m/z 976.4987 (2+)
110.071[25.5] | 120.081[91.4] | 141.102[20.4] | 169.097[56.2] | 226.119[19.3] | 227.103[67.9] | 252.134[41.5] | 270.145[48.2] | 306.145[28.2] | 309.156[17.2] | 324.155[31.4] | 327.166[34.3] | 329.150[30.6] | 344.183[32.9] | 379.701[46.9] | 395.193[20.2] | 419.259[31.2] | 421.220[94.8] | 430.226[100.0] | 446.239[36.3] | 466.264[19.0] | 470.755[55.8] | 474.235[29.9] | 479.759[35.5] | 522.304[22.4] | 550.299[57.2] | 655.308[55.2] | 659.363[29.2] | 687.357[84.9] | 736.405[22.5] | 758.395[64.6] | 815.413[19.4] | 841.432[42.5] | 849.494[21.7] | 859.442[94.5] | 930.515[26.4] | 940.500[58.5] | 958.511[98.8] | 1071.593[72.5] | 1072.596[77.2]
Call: (+304.21)-NMHATVIPEPATGFY (99%)
PTMs: a TMTpro tag on the N-terminus
Theoretical neutral mass: 1950.9834 Da
Mass error: -0.3 ppm
Matched intensity: 72%
Source protein: Intraflagellar transport protein 57 homolog (IFT57, Q9NWB7)
Protein positions: 415-429
Precursor neutral mass: 1950.983 Da
Ion assignments:
110.071[25.5] <imm H> | 120.081[91.4] <imm F> | 141.102[20.4] <int PA-CO> | 169.097[56.2] <int PA> | 226.119[19.3] <n/a> | 227.103[67.9] <int PE> | 252.134[41.5] <int PAT-H2O> | 270.145[48.2] <int PAT> | 306.145[28.2] <int TGF> | 309.156[17.2] <n/a> | 324.155[31.4] <int PEP> | 327.166[34.3] <int PATG> | 329.150[30.6] <y2> | 344.183[32.9] <n/a> | 379.701[46.9] <n/a> | 395.193[20.2] <int PEPA> | 419.259[31.2] <b1> | 421.220[94.8] <n/a> | 430.226[100.0] <n/a> | 446.239[36.3] <n/a> | 466.264[19.0] <n/a> | 470.755[55.8] <n/a> | 474.235[29.9] <int PATGF> | 479.759[35.5] <n/a> | 522.304[22.4] <a2> | 550.299[57.2] <b2> | 655.308[55.2] <y6> | 659.363[29.2] <a3> | 687.357[84.9] <b3> | 736.405[22.5] <n/a> | 758.395[64.6] <b4> | 815.413[19.4] <n/a> | 841.432[42.5] <b5-H2O> | 849.494[21.7] <n/a> | 859.442[94.5] <b5> | 930.515[26.4] <a6> | 940.500[58.5] <b6-H2O> | 958.511[98.8] <b6> | 1071.593[72.5] <b7> | 1072.596[77.2] <b7 M+1>

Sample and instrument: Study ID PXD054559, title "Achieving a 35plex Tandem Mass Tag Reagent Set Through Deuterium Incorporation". The sample comes from Homo sapiens. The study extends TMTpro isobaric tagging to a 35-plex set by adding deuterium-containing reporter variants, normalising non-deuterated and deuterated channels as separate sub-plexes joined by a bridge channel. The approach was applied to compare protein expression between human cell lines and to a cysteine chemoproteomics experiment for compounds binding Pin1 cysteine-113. Recorded for this sample: material: cells. Peptides were generated by digestion with trypsin. Fragmentation was carried out by HCD.